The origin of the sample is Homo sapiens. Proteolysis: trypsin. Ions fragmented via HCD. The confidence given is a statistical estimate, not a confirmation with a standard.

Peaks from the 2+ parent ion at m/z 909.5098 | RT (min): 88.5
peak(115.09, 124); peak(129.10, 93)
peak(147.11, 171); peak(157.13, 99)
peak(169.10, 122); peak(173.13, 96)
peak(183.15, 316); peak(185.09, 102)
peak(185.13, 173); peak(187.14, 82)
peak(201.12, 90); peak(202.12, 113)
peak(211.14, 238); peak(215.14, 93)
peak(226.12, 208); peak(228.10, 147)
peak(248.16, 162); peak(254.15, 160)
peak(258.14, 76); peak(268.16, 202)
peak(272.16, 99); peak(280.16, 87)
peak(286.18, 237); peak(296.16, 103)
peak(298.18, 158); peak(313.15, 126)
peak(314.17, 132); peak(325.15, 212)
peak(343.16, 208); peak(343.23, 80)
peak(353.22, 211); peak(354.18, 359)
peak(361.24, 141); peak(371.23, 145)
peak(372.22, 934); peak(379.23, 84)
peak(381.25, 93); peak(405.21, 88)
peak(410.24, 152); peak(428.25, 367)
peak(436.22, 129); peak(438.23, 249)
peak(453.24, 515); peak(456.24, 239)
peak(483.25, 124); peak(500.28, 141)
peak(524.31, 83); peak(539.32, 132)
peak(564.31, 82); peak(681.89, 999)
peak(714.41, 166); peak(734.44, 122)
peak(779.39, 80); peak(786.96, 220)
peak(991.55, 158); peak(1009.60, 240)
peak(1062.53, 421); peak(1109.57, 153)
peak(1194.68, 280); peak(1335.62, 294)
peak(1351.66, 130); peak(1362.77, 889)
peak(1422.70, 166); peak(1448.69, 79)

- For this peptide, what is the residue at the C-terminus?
  Lysine [K].

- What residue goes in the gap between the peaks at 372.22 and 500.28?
  The residue matching the gap of 128.06 is glutamine (Q), residue mass 128.06.

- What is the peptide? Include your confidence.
  GTSPLPAGQVPVTLQPQK
Posterior probability: 0.99

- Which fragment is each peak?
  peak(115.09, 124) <n/a>; peak(129.10, 93) <y1-H2O>
peak(147.11, 171) <y1>; peak(157.13, 99) <n/a>
peak(169.10, 122) <int. PA>; peak(173.13, 96) <int. VT-CO>
peak(183.15, 316) <int. PL-CO>; peak(185.09, 102) <int. SP>
peak(185.13, 173) <n/a>; peak(187.14, 82) <int. TL-CO>
peak(201.12, 90) <int. VT>; peak(202.12, 113) <n/a>
peak(211.14, 238) <int. PL>; peak(215.14, 93) <int. TL>
peak(226.12, 208) <int. QP>; peak(228.10, 147) <b3-H2O>
peak(248.16, 162) <n/a>; peak(254.15, 160) <n/a>
peak(258.14, 76) <y2-NH3>; peak(268.16, 202) <n/a>
peak(272.16, 99) <n/a>; peak(280.16, 87) <int. SPL-H2O>
peak(286.18, 237) <n/a>; peak(296.16, 103) <n/a>
peak(298.18, 158) <int. SPL>; peak(313.15, 126) <n/a>
peak(314.17, 132) <n/a>; peak(325.15, 212) <b4-H2O>
peak(343.16, 208) <b4>; peak(343.23, 80) <n/a>
peak(353.22, 211) <n/a>; peak(354.18, 359) <int. QPQ>
peak(361.24, 141) <n/a>; peak(371.23, 145) <n/a>
peak(372.22, 934) <y3>; peak(379.23, 84) <int. PLPA>
peak(381.25, 93) <n/a>; peak(405.21, 88) <n/a>
peak(410.24, 152) <n/a>; peak(428.25, 367) <a5>
peak(436.22, 129) <n/a>; peak(438.23, 249) <b5-H2O>
peak(453.24, 515) <int. PAGQV>; peak(456.24, 239) <b5>
peak(483.25, 124) <y4-NH3>; peak(500.28, 141) <y4>
peak(524.31, 83) <n/a>; peak(539.32, 132) <int. PVTLQ>
peak(564.31, 82) <int. PLPAGQ>; peak(681.89, 999) <y13^2+>
peak(714.41, 166) <y6>; peak(734.44, 122) <n/a>
peak(779.39, 80) <n/a>; peak(786.96, 220) <y15^2+>
peak(991.55, 158) <n/a>; peak(1009.60, 240) <y9>
peak(1062.53, 421) <n/a>; peak(1109.57, 153) <n/a>
peak(1194.68, 280) <y11>; peak(1335.62, 294) <n/a>
peak(1351.66, 130) <n/a>; peak(1362.77, 889) <y13>
peak(1422.70, 166) <n/a>; peak(1448.69, 79) <n/a>

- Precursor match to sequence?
  The error is +0.2 ppm, given a calculated m/z of 909.5096.

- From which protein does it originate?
  Endogenous retrovirus group K member 8 Gag polyprotein (ERVK-8, P62685), residues 180 to 197; number of other genes with the same peptide: 3.

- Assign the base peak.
  m/z 681.89 is assigned as y13^2+, that is, the last 13 residues (PAGQVPVTLQPQK), charge 2+.

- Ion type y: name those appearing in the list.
  y1, y3, y4, y6, y9, y11, y13 and y15.